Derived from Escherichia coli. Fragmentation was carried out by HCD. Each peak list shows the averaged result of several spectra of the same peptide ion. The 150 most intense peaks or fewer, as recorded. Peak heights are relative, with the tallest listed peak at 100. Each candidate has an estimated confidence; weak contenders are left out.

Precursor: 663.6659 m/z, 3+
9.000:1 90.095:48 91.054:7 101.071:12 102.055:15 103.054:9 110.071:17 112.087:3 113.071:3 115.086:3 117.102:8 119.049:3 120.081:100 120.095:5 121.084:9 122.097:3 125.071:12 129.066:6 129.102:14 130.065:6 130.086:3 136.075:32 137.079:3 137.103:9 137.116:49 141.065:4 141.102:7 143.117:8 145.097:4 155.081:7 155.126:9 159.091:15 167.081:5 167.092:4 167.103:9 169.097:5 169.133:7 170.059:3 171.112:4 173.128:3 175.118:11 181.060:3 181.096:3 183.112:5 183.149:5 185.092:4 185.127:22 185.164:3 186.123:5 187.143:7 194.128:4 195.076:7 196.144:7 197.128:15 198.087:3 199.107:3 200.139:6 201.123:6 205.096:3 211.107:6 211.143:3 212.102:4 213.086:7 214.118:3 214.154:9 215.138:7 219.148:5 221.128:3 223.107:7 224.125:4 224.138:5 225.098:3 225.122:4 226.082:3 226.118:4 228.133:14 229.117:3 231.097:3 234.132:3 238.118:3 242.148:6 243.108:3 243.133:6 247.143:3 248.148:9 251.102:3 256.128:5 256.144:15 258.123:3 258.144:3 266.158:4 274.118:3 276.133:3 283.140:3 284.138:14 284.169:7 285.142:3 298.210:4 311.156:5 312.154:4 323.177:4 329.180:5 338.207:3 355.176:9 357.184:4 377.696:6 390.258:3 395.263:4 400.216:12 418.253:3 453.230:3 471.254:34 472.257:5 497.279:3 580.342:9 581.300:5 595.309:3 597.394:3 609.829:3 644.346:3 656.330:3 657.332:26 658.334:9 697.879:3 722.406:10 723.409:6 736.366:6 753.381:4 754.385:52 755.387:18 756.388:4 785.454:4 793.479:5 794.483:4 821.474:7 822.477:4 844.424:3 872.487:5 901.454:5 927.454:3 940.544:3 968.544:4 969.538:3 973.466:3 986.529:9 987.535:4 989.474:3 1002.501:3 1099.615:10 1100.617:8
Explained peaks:
185.127	y(1) +R[+10.0083]
242.148	y(2) +G
329.180	y(3) +S
400.216	y(4) +A
471.254	y(5) +A
657.332	y(6) +W
754.385	y(7) +P
377.696	y(7)++
901.454	y(8) +F
1002.501	y(9) +T
266.158	b(2) +EK[+8.0142]
323.177	b(3) +G
224.138	y(2)-H2O
225.122	y(2)-NH3
312.154	y(3)-NH3
248.148	b(2)-H2O
125.071	b(2)-NH3++
418.253	b(4)-H2O
102.055	a(1)
258.144	int GIS
355.176	int PWA
120.081	Imm-F
136.075	Imm-Y
159.091	Imm-W
121.084	Imm-F iso1
137.079	Imm-Y iso1
472.257	y(5) iso1
658.334	y(6) iso1
755.387	y(7) iso1
756.388	y(7) iso2
Assignment: EK[+8.0142]GISYETATFPWAASGR[+10.0083] [secure, 99%]
Modifications: a heavy SILAC label on K2 and a heavy SILAC label on R18
Theoretical neutral mass: 1987.9759 Da
From protein: Dihydrolipoyl dehydrogenase (lpdA, P0A9P0)
Protein positions: 369-386
Organism: Escherichia coli
Residues the ladder does not order: E1-K2, I4-A9